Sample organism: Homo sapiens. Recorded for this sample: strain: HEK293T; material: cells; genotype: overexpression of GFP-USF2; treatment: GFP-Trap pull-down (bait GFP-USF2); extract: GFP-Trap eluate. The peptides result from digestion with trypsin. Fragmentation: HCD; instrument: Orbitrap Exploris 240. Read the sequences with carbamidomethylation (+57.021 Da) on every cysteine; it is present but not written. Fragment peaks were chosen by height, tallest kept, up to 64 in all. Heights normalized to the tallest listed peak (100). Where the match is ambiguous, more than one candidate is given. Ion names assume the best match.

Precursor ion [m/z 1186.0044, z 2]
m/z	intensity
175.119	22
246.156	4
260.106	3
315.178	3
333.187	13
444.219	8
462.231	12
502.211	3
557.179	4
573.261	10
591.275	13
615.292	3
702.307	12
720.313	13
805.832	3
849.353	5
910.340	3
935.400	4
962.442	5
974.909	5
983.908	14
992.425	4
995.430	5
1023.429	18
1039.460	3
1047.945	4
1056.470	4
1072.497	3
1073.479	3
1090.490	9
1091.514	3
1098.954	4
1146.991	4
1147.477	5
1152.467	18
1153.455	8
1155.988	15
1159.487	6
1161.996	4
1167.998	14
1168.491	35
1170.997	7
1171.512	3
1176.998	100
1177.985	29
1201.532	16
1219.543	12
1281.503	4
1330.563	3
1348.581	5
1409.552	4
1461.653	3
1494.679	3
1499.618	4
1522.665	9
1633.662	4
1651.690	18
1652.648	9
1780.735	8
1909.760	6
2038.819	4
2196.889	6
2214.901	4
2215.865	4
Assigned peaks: y(1)+ 175.12, y(2)+ 246.16, b(2)+ 260.11, y(3)-H2O+ 315.18, y(3)+ 333.19, y(4)-H2O+ 444.22, y(4)+ 462.23, b(4)+ 502.21, y(5)-H2O+ 573.26, y(5)+ 591.28, b(5)+ 615.29, y(6)-H2O+ 702.31, y(6)+ 720.31, y(13)-H2O++ 805.83, y(7)+ 849.35, b(7)+ 910.34, y(15)++ 935.40, y(8)+ 962.44, y(16)-NH3++ 983.91, y(16)++ 992.43, a(8)+ 995.43, b(8)+ 1023.43, y(17)-NH3++ 1047.95, y(17)++ 1056.47, y(9)-H2O+ 1072.50, y(9)-NH3+ 1073.48, y(9)+ 1090.49, b(9)+ 1152.47, precursor-H2O++ 1177.00, y(10)-H2O+ 1201.53, y(10)+ 1219.54, b(10)+ 1281.50, y(11)-H2O+ 1330.56, y(11)+ 1348.58, b(11)+ 1409.55, y(12)+ 1461.65, b(12)+ 1522.67, b(13)-H2O+ 1633.66, b(13)+ 1651.69, b(14)+ 1780.74, b(15)+ 1909.76, b(16)+ 2038.82, b(18)+ 2196.89
Possible peptides: {"MQQNIQELEEQLEEEESAR with a calcium ion in place of two protons (+37.947 Da) (unlocalised)": "90%"}
Source protein: Myosin-9 (MYH9, P35579)
Residues: 941-959
Observed mass: 2369.994 Da